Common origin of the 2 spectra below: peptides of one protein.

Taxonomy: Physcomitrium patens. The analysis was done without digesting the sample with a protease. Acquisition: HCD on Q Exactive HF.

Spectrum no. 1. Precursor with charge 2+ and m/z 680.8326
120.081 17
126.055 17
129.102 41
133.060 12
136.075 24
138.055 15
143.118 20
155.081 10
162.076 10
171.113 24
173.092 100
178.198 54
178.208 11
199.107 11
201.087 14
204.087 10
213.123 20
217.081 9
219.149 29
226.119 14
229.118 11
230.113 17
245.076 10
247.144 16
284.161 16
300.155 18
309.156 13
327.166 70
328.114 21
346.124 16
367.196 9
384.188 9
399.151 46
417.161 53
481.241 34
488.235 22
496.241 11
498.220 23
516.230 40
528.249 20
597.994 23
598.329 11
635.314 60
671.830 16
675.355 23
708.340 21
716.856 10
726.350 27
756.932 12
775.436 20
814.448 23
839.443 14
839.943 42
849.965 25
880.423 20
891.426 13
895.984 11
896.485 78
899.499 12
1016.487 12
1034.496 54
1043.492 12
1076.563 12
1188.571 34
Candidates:
1) TPTPMPTPGPGPGPG: secure, 99%
Fragment ions:
  155.08 y2-H2O
  171.11 a2
  173.09 y2
  199.11 b2
  230.11 y3
  300.16 b3
  309.16 y4-H2O
  327.17 y4
  384.19 y5
  481.24 y6
  528.25 b5
  635.31 y8
  671.83 parent-H2O++
  708.34 b7-H2O
  726.35 b7
  880.42 b9
  1016.49 b11-H2O
  1034.50 b11
  1043.49 y12-H2O
  1188.57 b13

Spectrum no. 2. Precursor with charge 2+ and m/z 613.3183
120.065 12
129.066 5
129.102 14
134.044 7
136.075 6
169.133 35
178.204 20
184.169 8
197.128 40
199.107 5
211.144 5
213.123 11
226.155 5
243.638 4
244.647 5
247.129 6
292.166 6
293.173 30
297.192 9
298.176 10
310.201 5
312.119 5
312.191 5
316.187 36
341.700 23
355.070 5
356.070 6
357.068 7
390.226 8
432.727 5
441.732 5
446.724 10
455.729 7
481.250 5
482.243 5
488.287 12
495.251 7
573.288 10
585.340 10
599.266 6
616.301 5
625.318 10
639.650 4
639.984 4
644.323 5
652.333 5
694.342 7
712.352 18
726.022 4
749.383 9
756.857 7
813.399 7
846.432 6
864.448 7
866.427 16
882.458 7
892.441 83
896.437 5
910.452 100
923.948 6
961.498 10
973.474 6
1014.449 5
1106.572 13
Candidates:
1) LPTPSESPTPVT: secure, 99%
Fragment ions:
  120.07 y1
  211.14 b2
  298.18 y3-H2O
  312.19 b3
  316.19 y3
  599.27 int(PTPSES)
  625.32 b6
  694.34 b7-H2O
  712.35 b7
  882.46 a9
  892.44 b9-H2O
  896.44 y9-H2O
  910.45 b9
  1106.57 b11
Further peaks fit a co-eluting peptide: VPPPPPPPPPPEEPAKPP [z=3] - b2 197.13, y2 213.12, b5 488.29, b6 585.34, y8 864.45, y9 961.50

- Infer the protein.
  Uncharacterized protein (LOC112275091, A0A2K1IN77).

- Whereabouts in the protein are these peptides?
  LPTPSESPTPVT (139-150), TPTPMPTPGPGPGPG (345-359).

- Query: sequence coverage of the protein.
  7% coverage, from 27 of 384 residues.